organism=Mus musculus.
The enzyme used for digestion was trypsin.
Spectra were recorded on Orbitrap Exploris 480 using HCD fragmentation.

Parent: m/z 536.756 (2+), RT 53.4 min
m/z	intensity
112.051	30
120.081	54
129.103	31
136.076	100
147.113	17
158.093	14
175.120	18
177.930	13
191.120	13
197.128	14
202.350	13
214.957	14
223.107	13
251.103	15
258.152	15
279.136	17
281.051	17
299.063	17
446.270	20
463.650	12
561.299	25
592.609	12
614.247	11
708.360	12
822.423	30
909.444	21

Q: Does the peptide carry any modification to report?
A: No, there is none to report.

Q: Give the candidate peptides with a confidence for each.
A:
  YSNFDVATR [confident, 99%]

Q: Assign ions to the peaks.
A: imm F (120.081) | imm Y (136.076) | y1-NH3 (158.093) | y1 (175.120) | a2 (223.107) | b2 (251.103) | y2-H2O (258.152) | y4 (446.270) | y5 (561.299) | y6 (708.360) | y7 (822.423) | y8 (909.444)

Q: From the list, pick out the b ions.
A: b2.